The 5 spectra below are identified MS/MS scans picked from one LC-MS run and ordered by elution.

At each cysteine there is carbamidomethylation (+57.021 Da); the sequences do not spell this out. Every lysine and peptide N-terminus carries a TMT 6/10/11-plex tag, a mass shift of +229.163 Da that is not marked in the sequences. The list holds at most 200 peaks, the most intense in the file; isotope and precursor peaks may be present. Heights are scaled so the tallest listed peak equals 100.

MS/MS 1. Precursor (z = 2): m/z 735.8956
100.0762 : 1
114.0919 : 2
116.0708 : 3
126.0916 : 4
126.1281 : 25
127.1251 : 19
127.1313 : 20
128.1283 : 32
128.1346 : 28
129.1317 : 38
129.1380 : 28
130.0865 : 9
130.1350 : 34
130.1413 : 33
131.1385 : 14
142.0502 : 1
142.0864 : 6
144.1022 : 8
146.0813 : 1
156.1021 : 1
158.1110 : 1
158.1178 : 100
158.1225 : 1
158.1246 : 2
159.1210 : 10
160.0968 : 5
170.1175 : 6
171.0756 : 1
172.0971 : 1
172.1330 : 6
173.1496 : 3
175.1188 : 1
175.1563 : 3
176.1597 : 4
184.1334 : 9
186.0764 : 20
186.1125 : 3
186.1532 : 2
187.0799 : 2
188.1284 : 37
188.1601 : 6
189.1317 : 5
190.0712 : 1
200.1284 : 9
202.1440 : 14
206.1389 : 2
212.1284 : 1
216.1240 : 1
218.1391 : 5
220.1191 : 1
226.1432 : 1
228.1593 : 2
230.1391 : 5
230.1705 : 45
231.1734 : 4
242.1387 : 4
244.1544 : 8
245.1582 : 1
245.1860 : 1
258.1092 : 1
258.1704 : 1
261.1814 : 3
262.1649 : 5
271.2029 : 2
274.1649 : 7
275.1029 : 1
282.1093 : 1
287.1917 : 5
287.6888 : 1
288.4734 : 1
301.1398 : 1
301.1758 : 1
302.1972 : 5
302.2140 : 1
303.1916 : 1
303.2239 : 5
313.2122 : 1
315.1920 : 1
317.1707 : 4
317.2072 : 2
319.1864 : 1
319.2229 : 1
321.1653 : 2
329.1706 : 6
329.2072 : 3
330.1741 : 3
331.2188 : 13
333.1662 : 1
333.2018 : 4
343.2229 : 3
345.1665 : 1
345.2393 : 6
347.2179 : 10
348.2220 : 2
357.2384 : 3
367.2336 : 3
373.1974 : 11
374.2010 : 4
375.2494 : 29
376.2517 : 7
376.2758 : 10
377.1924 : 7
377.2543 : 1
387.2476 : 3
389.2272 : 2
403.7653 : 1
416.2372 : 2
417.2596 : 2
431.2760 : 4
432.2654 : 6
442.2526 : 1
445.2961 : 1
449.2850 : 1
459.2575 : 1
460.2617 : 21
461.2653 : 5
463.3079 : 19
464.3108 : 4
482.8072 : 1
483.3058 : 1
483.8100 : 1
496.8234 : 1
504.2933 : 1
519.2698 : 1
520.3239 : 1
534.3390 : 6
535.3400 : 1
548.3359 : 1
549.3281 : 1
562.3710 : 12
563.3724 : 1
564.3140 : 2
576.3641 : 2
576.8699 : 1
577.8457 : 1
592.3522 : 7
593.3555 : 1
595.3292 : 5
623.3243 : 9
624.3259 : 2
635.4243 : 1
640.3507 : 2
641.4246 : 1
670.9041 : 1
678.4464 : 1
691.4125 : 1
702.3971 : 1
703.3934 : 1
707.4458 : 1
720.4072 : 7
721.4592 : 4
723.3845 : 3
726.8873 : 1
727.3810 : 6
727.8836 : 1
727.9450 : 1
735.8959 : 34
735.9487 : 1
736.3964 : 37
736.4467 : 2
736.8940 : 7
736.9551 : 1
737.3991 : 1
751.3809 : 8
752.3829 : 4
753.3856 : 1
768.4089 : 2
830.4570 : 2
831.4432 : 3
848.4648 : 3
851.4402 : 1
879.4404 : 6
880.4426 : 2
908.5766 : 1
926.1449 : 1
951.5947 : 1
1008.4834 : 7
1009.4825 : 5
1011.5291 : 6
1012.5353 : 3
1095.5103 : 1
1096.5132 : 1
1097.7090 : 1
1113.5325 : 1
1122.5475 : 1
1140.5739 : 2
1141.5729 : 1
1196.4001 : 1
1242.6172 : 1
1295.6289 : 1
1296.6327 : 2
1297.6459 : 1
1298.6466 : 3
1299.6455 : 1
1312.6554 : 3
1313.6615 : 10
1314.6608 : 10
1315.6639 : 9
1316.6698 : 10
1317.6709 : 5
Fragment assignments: y1 +K at 376.2758; y2 +S at 463.3079; y3 +E at 592.3522; y4 +Q at 720.4072; y5 +Q at 848.4648; y6 +Y at 1011.5291; y7 +E at 1140.5739; b1 +T at 331.2188; b2 +E at 460.2617; b3 +Y at 623.3243; b4 +Q at 751.3809; b5 +Q at 879.4404; b6 +E at 1008.4834; b7 +S at 1095.5103; y2-H2O at 445.2961; y4-H2O at 702.3971; y5-H2O at 830.4570; y5-NH3 at 831.4432; b2-H2O at 442.2526; a1 at 303.2239; a2 at 432.2654; a3 at 595.3292; a4 at 723.3845; a5 at 851.4402; p-H2O++ at 726.8873; p-NH3++ at 727.3810; p++ at 735.8959; whole tag at 230.1705; reporter ion at 126.1281; reporter ion at 127.1251; reporter ion at 127.1313; reporter ion at 128.1283; reporter ion at 128.1346; reporter ion at 129.1317; reporter ion at 129.1380; reporter ion at 130.1350; reporter ion at 130.1413; reporter ion at 131.1385; whole tag M+1 at 231.1734; b2 M+1 at 461.2653; y2 M+1 at 464.3108; y3 M+1 at 593.3555; b3 M+1 at 624.3259; p-NH3++ M+1 at 727.8836; p++ M+1 at 736.3964; p++ M+2 at 736.8940; p++ M+3 at 737.3991; b4 M+1 at 752.3829; b4 M+2 at 753.3856; b5 M+1 at 880.4426; b6 M+1 at 1009.4825; y6 M+1 at 1012.5353; b7 M+1 at 1096.5132; y7 M+1 at 1141.5729
Matches: {"TEYQQESK": 0.99}

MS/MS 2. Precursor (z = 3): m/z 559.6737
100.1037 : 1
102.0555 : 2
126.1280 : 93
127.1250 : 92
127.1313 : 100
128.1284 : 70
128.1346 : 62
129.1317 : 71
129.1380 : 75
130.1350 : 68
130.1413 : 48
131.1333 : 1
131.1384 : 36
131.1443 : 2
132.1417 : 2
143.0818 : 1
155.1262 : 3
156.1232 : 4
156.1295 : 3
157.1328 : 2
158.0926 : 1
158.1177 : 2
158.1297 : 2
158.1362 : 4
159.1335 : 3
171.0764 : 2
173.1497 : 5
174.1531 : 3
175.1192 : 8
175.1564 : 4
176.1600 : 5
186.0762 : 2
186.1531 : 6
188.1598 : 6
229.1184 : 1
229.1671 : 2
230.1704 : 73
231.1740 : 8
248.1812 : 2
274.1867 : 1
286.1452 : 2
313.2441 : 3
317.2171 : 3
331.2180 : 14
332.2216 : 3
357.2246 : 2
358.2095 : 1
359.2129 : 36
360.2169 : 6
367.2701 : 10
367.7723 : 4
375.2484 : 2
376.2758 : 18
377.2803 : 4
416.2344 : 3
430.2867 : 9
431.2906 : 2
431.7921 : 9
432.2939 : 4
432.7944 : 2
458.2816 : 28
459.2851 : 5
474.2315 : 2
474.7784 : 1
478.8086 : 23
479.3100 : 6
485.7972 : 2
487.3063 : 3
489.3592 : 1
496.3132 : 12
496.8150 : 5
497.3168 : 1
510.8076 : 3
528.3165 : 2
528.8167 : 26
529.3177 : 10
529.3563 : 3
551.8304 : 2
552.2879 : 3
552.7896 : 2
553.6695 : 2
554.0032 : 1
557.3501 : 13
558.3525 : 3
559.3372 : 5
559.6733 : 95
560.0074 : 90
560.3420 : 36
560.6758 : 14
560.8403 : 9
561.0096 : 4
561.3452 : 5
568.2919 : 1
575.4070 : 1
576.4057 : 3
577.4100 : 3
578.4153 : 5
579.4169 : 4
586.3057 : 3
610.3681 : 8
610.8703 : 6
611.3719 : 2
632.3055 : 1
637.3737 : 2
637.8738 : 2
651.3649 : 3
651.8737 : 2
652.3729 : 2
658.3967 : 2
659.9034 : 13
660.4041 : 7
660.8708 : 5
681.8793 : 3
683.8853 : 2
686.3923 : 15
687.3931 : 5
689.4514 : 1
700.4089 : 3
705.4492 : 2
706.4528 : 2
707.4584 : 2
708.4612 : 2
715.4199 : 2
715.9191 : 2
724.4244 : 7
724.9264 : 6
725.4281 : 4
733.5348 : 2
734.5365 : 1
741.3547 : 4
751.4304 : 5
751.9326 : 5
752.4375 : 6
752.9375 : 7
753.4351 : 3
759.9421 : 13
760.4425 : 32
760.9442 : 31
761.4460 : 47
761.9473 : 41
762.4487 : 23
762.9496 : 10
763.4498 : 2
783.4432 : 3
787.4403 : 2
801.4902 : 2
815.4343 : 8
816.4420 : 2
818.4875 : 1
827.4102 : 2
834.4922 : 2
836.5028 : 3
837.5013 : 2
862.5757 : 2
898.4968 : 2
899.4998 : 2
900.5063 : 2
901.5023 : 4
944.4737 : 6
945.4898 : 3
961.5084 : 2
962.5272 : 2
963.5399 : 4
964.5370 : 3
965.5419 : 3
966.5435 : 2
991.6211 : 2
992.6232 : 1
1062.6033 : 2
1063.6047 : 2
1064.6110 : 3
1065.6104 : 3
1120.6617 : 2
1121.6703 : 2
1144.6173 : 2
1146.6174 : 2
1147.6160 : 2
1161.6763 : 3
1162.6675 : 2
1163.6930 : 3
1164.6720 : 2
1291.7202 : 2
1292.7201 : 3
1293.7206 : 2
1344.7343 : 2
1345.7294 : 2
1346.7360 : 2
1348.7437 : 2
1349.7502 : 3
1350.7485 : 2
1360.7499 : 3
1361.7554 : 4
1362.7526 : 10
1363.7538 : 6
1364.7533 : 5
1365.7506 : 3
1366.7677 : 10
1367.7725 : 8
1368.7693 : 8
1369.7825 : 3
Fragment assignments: y1 +K at 376.2758; y2 +K at 733.5348; y2++ at 367.2701; y3 +E at 862.5757; y3++ at 431.7921; y4 +E at 991.6211; y4++ at 496.3132; y5 +E at 1120.6617; y6++ +V at 610.3681; y7++ +V at 659.9034; b1 +E at 359.2129; b2 +V at 458.2816; b3 +V at 557.3501; b4 +E at 686.3923; b5 +E at 815.4343; b6 +E at 944.4737; b7++ +K at 651.3649; y4-H2O++ at 487.3063; y5-H2O++ at 551.8304; a1 at 331.2180; a2 at 430.2867; a3 at 529.3563; a4 at 658.3967; a5 at 787.4403; p-H2O+++ at 553.6695; p+++ at 559.6733; immonium E at 102.0555; whole tag at 230.1704; reporter ion at 126.1280; reporter ion at 127.1250; reporter ion at 127.1313; reporter ion at 128.1284; reporter ion at 128.1346; reporter ion at 129.1317; reporter ion at 129.1380; reporter ion at 130.1350; reporter ion at 130.1413; reporter ion at 131.1333; reporter ion at 131.1384; reporter ion at 131.1443; reporter ion M+1 at 132.1417; whole tag M+1 at 231.1740; a1 M+1 at 332.2216; b1 M+1 at 360.2169; y2++ M+1 at 367.7723; y1 M+1 at 377.2803; a2 M+1 at 431.2906; y3++ M+1 at 432.2939; y3++ M+2 at 432.7944; b2 M+1 at 459.2851; y4++ M+1 at 496.8150; y4++ M+2 at 497.3168; p-H2O+++ M+1 at 554.0032; b3 M+1 at 558.3525; p+++ M+1 at 560.0074; p+++ M+2 at 560.3420; p+++ M+3 at 560.6758; y6++ M+1 at 610.8703; y6++ M+2 at 611.3719; y7++ M+1 at 660.4041; b4 M+1 at 687.3931; y2 M+1 at 734.5365; b5 M+1 at 816.4420; y4 M+1 at 992.6232; y5 M+1 at 1121.6703
Matches: {"EVVEEEKK": 0.99}

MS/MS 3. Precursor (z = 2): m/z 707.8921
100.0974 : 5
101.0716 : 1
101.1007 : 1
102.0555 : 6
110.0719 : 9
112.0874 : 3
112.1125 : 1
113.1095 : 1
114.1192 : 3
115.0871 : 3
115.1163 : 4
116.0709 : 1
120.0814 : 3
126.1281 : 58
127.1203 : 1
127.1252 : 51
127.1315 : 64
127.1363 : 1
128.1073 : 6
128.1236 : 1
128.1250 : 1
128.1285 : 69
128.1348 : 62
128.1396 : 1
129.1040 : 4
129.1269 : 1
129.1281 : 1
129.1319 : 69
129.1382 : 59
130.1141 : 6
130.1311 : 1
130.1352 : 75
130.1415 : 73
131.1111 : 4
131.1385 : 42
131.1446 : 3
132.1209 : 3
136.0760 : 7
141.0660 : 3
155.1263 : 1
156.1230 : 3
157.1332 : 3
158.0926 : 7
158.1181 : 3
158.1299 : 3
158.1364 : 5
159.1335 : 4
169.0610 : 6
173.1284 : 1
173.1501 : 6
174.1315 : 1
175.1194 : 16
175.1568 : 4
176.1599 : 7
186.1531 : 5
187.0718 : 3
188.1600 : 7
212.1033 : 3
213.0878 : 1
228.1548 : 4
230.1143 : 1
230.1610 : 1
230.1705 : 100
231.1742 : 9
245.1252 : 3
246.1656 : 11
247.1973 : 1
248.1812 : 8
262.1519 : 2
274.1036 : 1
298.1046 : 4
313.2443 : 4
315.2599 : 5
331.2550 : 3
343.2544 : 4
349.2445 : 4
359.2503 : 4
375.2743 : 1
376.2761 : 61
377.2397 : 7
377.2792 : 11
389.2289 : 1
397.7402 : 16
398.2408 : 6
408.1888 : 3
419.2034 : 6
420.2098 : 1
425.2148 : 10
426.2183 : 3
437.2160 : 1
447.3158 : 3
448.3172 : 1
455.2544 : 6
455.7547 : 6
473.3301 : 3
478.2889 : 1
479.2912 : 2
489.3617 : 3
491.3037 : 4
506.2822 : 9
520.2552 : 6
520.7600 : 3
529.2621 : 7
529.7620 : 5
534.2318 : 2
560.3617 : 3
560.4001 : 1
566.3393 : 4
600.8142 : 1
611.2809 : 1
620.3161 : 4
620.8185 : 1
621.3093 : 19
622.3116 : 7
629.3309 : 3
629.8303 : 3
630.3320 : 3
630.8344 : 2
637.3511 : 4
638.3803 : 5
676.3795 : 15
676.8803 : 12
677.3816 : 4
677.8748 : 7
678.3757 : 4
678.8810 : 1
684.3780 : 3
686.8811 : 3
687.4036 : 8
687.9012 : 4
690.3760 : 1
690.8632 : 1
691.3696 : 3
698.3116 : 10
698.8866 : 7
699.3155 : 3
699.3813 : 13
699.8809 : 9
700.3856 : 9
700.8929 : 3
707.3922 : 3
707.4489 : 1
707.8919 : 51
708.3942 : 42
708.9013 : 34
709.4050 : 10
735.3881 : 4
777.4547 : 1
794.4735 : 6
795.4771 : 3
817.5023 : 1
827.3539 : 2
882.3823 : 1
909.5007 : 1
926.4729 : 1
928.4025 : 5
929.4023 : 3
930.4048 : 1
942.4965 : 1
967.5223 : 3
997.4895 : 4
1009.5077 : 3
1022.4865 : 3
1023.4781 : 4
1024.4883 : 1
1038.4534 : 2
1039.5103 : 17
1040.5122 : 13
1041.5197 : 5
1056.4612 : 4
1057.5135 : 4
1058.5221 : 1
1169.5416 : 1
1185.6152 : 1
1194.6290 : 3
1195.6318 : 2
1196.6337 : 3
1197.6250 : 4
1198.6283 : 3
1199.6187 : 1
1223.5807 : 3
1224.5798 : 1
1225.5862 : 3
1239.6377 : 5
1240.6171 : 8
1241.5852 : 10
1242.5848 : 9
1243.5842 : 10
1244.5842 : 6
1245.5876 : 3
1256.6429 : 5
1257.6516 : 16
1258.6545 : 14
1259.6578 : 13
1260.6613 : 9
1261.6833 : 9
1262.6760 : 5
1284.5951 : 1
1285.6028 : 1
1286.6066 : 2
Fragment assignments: y1 +K at 376.2761; y2 +D at 491.3037; y4 +RF at 794.4735; y4++ at 397.7402; y5 +D at 909.5007; y5++ at 455.2544; b1 +F at 377.2397; b2 +E at 506.2822; b3 +D at 621.3093; b6 +RFD at 1039.5103; b6++ at 520.2552; y1-NH3 at 359.2503; y4-NH3 at 777.4547; y4-NH3++ at 389.2289; b6-NH3 at 1022.4865; a1 at 349.2445; a2 at 478.2889; p-H2O++ at 698.8866; p-NH3++ at 699.3813; p++ at 707.8919; internal DRF at 419.2034; internal DRFD at 534.2318; immonium E at 102.0555; immonium R-NH3 at 112.0874; immonium F at 120.0814; whole tag at 230.1705; reporter ion at 126.1281; reporter ion at 127.1203; reporter ion at 127.1252; reporter ion at 127.1315; reporter ion at 127.1363; reporter ion at 128.1236; reporter ion at 128.1250; reporter ion at 128.1285; reporter ion at 128.1348; reporter ion at 128.1396; reporter ion at 129.1269; reporter ion at 129.1281; reporter ion at 129.1319; reporter ion at 129.1382; reporter ion at 130.1311; reporter ion at 130.1352; reporter ion at 130.1415; reporter ion at 131.1385; reporter ion at 131.1446; whole tag M+1 at 231.1742; y1 M+1 at 377.2792; y4++ M+1 at 398.2408; internal DRF M+1 at 420.2098; y5++ M+1 at 455.7547; b6++ M+1 at 520.7600; b3 M+1 at 622.3116; p-NH3++ M+1 at 699.8809; p-NH3++ M+2 at 700.3856; p-NH3++ M+3 at 700.8929; p++ M+1 at 708.3942; p++ M+2 at 708.9013; p++ M+3 at 709.4050; y4 M+1 at 795.4771; b6 M+1 at 1040.5122; b6 M+2 at 1041.5197
Matches: {"FEDRFDK": 0.95}

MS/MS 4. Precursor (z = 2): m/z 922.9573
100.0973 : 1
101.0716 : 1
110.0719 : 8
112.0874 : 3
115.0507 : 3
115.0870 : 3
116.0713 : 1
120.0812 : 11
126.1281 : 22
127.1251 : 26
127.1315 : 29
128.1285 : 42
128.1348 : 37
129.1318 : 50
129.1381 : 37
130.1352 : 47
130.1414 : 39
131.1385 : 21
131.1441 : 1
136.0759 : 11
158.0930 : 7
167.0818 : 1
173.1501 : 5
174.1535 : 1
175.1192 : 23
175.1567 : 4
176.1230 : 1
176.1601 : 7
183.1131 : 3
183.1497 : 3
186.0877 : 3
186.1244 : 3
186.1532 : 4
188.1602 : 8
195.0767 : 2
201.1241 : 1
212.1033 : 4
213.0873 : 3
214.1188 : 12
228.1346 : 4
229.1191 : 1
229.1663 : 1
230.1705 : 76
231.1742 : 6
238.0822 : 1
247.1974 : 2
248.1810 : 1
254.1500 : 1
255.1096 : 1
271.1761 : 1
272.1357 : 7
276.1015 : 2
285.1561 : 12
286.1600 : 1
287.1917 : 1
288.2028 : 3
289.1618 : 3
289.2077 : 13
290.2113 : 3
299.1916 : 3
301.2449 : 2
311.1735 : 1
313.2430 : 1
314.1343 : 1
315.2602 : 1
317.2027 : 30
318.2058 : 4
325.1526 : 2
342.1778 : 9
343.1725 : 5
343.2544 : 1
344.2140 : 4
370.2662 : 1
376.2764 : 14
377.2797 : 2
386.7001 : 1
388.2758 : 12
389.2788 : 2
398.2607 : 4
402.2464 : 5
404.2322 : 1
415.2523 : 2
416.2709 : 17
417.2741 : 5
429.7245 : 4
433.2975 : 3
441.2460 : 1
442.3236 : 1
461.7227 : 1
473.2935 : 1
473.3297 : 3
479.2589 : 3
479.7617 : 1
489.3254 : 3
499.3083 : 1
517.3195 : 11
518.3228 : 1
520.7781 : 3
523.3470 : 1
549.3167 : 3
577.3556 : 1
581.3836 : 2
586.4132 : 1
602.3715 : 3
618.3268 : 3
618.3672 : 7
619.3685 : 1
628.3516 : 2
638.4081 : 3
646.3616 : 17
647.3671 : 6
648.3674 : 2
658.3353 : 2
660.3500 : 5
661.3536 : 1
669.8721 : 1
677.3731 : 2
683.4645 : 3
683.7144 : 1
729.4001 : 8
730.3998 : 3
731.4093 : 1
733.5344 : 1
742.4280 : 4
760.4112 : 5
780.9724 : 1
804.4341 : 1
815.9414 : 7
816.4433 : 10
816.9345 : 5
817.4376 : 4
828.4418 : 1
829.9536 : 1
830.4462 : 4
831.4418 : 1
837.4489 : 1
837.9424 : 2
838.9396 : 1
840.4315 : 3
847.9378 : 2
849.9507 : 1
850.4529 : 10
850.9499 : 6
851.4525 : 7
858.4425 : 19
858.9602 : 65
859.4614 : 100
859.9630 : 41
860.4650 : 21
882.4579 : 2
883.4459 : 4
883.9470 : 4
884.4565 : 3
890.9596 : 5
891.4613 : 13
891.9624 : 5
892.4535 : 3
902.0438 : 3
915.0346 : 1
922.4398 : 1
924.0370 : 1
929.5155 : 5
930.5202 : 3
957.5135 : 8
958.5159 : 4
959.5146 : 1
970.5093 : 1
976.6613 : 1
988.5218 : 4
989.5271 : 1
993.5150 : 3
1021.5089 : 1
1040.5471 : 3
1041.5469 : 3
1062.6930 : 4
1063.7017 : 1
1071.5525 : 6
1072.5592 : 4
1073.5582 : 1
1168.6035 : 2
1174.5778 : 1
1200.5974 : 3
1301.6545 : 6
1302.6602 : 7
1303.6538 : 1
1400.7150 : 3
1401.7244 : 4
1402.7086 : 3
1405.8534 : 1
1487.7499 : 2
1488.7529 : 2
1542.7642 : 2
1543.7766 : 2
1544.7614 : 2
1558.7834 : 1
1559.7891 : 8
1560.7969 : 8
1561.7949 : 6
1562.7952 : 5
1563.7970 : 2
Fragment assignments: y1 +R at 175.1192; y2 +N at 289.1618; y3 +L at 402.2464; y4 +F at 549.3167; y5 +Q at 677.3731; b1 +S at 317.2027; b2 +V at 416.2709; b3 +T at 517.3195; b4 +E at 646.3616; b7 +M(+15.99)EV at 1021.5089; y1-NH3 at 158.0930; y2-NH3 at 272.1357; y5-NH3 at 660.3500; y6-CH4SO at 760.4112; y8-CH4SO at 988.5218; b2-H2O at 398.2607; b3-H2O at 499.3083; b4-H2O at 628.3516; b5-CH4SO at 729.4001; b6-CH4SO at 858.4425; b7-CH4SO at 957.5135; a1 at 289.2077; a2 at 388.2758; a3 at 489.3254; a4 at 618.3672; a7 at 993.5150; p-CH4SO++ at 890.9596; immonium Q at 101.0716; immonium R-NH3 at 112.0874; immonium F at 120.0812; whole tag at 230.1705; reporter ion at 126.1281; reporter ion at 127.1251; reporter ion at 127.1315; reporter ion at 128.1285; reporter ion at 128.1348; reporter ion at 129.1318; reporter ion at 129.1381; reporter ion at 130.1352; reporter ion at 130.1414; reporter ion at 131.1385; reporter ion at 131.1441; y1 M+1 at 176.1230; whole tag M+1 at 231.1742; a1 M+1 at 290.2113; b1 M+1 at 318.2058; a2 M+1 at 389.2788; b2 M+1 at 417.2741; b3 M+1 at 518.3228; a4 M+1 at 619.3685; b4 M+1 at 647.3671; b4 M+2 at 648.3674; y5-NH3 M+1 at 661.3536; b5-CH4SO M+1 at 730.3998; b5-CH4SO M+2 at 731.4093; b7-CH4SO M+1 at 958.5159; b7-CH4SO M+2 at 959.5146; y8-CH4SO M+1 at 989.5271
Matches: {"SVTEM(+15.99)EVM(+15.99)QFLNR": 0.99}

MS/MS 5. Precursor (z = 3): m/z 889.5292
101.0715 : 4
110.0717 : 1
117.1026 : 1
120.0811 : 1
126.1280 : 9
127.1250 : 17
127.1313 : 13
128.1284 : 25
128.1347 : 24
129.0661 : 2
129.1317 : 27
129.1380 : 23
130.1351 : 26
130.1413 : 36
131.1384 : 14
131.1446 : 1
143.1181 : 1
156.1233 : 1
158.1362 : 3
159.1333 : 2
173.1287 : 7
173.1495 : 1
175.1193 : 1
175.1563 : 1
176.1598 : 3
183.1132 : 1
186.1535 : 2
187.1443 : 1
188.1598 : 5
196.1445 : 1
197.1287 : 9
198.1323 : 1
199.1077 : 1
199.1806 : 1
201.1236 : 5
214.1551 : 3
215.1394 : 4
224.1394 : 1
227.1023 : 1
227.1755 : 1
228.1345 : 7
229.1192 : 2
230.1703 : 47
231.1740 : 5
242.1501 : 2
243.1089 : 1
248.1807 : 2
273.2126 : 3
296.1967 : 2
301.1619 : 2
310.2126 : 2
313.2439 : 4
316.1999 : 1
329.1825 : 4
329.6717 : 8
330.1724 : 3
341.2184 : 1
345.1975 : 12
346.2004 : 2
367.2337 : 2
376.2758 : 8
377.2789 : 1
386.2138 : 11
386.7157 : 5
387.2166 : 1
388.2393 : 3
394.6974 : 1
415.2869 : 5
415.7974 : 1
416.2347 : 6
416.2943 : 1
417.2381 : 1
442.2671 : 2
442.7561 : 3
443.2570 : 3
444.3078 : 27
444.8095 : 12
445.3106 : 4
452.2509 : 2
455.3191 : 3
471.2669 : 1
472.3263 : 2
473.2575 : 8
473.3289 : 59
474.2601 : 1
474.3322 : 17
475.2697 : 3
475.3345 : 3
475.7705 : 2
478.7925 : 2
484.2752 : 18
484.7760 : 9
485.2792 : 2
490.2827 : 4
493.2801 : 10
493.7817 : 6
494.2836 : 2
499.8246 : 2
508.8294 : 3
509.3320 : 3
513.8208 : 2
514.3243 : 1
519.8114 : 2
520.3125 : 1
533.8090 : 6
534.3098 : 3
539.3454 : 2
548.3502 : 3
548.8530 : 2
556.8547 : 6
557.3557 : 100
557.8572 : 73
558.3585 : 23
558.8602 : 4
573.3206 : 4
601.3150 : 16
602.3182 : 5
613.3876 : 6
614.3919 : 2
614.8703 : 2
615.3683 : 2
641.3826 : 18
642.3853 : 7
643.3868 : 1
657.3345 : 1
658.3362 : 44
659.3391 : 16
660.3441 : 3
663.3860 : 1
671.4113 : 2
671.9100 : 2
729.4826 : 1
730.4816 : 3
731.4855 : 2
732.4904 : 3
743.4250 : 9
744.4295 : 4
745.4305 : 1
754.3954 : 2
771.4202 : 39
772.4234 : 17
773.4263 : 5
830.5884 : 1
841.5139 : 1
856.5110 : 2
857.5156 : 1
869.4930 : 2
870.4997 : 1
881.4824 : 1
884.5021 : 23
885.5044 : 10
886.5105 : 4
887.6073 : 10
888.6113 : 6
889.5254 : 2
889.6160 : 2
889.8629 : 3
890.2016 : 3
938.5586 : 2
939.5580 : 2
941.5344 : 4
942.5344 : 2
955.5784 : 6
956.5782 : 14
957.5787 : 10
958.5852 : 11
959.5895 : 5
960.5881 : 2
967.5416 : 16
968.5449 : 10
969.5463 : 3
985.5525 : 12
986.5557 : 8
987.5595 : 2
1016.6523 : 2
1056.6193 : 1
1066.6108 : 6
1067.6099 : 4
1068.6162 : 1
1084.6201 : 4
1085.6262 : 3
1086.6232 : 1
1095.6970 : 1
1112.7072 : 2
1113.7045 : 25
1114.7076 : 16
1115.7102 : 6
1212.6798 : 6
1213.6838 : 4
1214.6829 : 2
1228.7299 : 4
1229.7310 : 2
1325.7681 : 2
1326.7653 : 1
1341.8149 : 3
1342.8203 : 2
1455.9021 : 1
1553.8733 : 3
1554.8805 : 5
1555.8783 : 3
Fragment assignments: y1 +K at 376.2758; y2 +P at 473.3289; y3 +K at 830.5884; y3++ at 415.7974; y4 +G at 887.6073; y4++ at 444.3078; y5 +E at 1016.6523; y5++ at 508.8294; y6 +P at 1113.7045; y6++ at 557.3557; y7 +D at 1228.7299; y7++ at 614.8703; y8 +L at 1341.8149; y8++ at 671.4113; y11++ +VQI at 841.5139; b1 +D at 345.1975; b2 +A at 416.2347; b3 +G at 473.2575; b4 +Q at 601.3150; b5 +G at 658.3362; b6 +L at 771.4202; b7 +L at 884.5021; b8 +T at 985.5525; b9 +V at 1084.6201; b10 +Q at 1212.6798; b11 +I at 1325.7681; b13 +LD at 1553.8733; y2-H2O at 455.3191; y5-H2O++ at 499.8246; y6-H2O at 1095.6970; y6-H2O++ at 548.3502; b6-NH3 at 754.3954; b8-H2O at 967.5416; b9-H2O at 1066.6108; a2 at 388.2393; a4 at 573.3206; a6 at 743.4250; a7 at 856.5110; a9 at 1056.6193; p+++ at 889.5254; internal AG at 129.0661; internal TV-CO at 173.1287; internal TV-H2O at 183.1132; internal LT-CO at 187.1443; internal LT-H2O at 197.1287; internal PE-CO at 199.1077; internal LL-CO at 199.1806; internal TV at 201.1236; internal QI-CO at 214.1551; internal LT at 215.1394; internal PE at 227.1023; internal LL at 227.1755; internal VQ at 228.1345; internal LD at 229.1192; internal QI at 242.1501; internal GQG at 243.1089; internal TVQ at 329.1825; internal VQI at 341.2184; internal GK at 415.2869; internal LTVQ at 442.2671; internal PEGK at 641.3826; immonium Q at 101.0715; whole tag at 230.1703; reporter ion at 126.1280; reporter ion at 127.1250; reporter ion at 127.1313; reporter ion at 128.1284; reporter ion at 128.1347; reporter ion at 129.1317; reporter ion at 129.1380; reporter ion at 130.1351; reporter ion at 130.1413; reporter ion at 131.1384; reporter ion at 131.1446; internal LT-H2O M+1 at 198.1323; whole tag M+1 at 231.1740; b1 M+1 at 346.2004; y1 M+1 at 377.2789; internal GK M+1 at 416.2943; b2 M+1 at 417.2381; y4++ M+1 at 444.8095; y4++ M+2 at 445.3106; b3 M+1 at 474.2601; y2 M+1 at 474.3322; y2 M+2 at 475.3345; y5++ M+1 at 509.3320; y6-H2O++ M+1 at 548.8530; y6++ M+1 at 557.8572; y6++ M+2 at 558.3585; y6++ M+3 at 558.8602; b4 M+1 at 602.3182; y7++ M+1 at 615.3683; internal PEGK M+1 at 642.3853; internal PEGK M+2 at 643.3868; b5 M+1 at 659.3391; b5 M+2 at 660.3441; y8++ M+1 at 671.9100; a6 M+1 at 744.4295; a6 M+2 at 745.4305; b6 M+1 at 772.4234; b6 M+2 at 773.4263; a7 M+1 at 857.5156; b7 M+1 at 885.5044; b7 M+2 at 886.5105; y4 M+1 at 888.6113; y4 M+2 at 889.6160; p+++ M+1 at 889.8629; p+++ M+2 at 890.2016; b8-H2O M+1 at 968.5449; b8-H2O M+2 at 969.5463; b8 M+1 at 986.5557; b8 M+2 at 987.5595; b9-H2O M+1 at 1067.6099; b9-H2O M+2 at 1068.6162; b9 M+1 at 1085.6262; b9 M+2 at 1086.6232; y6 M+1 at 1114.7076; y6 M+2 at 1115.7102; b10 M+1 at 1213.6838; b10 M+2 at 1214.6829; y7 M+1 at 1229.7310; b11 M+1 at 1326.7653; y8 M+1 at 1342.8203; b13 M+1 at 1554.8805; b13 M+2 at 1555.8783
Matches: {"DAGQGLLTVQILDPEGKPK": 0.99}

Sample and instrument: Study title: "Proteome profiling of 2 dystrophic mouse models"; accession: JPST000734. The sample was obtained from Mus musculus. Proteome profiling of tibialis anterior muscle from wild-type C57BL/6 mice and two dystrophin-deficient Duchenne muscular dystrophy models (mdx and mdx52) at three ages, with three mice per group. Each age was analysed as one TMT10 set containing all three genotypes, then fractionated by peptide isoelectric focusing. The sample: strain: C57BL/6 background; material: tibialis anterior muscle; health: mixed: healthy and Duchenne muscular dystrophy models; time: 16 weeks of age; multiplexed genotypes: wild type, mdx, mdx52 (3 mice each); fraction: IEF fraction 49. Proteolytic enzyme: trypsin. Instrument used: Q Exactive. Fragmentation used: HCD.